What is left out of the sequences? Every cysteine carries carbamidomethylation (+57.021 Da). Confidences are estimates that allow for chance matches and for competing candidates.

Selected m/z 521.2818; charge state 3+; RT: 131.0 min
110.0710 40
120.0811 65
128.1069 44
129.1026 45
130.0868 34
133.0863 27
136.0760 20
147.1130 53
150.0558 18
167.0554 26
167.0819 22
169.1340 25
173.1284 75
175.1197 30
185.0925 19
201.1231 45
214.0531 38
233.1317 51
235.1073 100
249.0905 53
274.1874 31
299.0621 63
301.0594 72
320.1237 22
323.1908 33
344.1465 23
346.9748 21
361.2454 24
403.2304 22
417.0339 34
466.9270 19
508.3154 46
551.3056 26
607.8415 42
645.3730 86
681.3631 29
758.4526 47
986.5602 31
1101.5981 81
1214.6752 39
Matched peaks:
147.1130	y1
361.2454	y3
508.3154	y4
645.3730	y5
323.1908	y5++
758.4526	y6
986.5602	y8
1101.5981	y9
551.3056	y9++
1214.6752	y10
607.8415	y10++
681.3631	y11++
201.1231	b2
129.1026	y1-H2O
130.0868	y1-NH3
173.1284	a2
249.0905	int. TM(+15.99)
344.1465	int. IDD
110.0710	imm. H
120.0811	imm. F
Possible peptides:
#1 VTM(+15.99)IDDLIHFTLK (0.99)
Modified residues: oxidation on M3; Elemental formula: C71H116N16O21S; Precursor mass error: +0.9 ppm; Intensity explained: 56%; Bond coverage: 9 of 12; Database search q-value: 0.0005; Protein's organism: Saccharomyces cerevisiae; Precursor neutral mass: 1560.824 Da; Cleavage: one end was not made by the enzyme; Order taken from the database: V1-T2, D6-L7, T11-L12

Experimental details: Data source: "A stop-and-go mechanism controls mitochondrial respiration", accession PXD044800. This one is from Saccharomyces cerevisiae. Sample details: material: mitochondria. The digest was prepared with trypsin. Spectra were acquired on Orbitrap Exploris 480.